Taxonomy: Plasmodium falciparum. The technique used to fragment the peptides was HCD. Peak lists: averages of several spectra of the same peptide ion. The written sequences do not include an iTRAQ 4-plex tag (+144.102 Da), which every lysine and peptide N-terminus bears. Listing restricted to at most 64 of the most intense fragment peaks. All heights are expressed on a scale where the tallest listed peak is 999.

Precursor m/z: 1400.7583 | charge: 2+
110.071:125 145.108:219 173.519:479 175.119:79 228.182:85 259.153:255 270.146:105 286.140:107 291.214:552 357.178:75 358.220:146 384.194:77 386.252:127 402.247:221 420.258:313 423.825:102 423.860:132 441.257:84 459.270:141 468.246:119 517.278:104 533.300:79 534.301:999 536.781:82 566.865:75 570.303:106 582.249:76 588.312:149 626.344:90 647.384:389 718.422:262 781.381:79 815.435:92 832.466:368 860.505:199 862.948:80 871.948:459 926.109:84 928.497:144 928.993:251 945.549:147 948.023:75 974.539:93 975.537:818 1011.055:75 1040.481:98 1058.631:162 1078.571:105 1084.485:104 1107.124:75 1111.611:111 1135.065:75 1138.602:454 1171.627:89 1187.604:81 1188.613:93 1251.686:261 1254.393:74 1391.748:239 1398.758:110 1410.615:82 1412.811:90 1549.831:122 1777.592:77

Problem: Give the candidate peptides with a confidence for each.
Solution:
- NVTEKDYIFTQDLINAINEK	confident

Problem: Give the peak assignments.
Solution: 291.214 -> y(1), 420.258 -> y(2), 534.301 -> y(3), 647.384 -> y(4), 718.422 -> y(5), 832.466 -> y(6), 945.549 -> y(7), 1058.631 -> y(8), 1549.831 -> y(12), 1171.627 -> y(17)^2, 259.153 -> b(1), 358.220 -> b(2), 459.270 -> b(3), 588.312 -> b(4), 860.505 -> b(5), 975.537 -> b(6), 1138.602 -> b(7), 1251.686 -> b(8), 1398.758 -> b(9), 871.948 -> b(12)^2, 928.497 -> b(13)^2, 402.247 -> y(2)-H2O, 517.278 -> y(3)-NH3, 815.435 -> y(6)-NH3, 441.257 -> b(3)-H2O, 570.303 -> b(4)-H2O, 862.948 -> b(12)-H2O^2, 1391.748 -> precursor-H2O^2, 357.178 -> internal QDL, 145.108 -> cleaved tag, 928.993 -> b(13)^2+i

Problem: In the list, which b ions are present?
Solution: b1, b2, b3, b4, b5, b6, b7, b8, b9, b12 and b13.

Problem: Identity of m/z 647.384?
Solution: The annotation at m/z 647.384 is y(4), which stands for the last 4 residues (INEK), charge 1+.

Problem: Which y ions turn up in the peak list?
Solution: y1, y2, y3, y4, y5, y6, y7, y8, y12 and y17.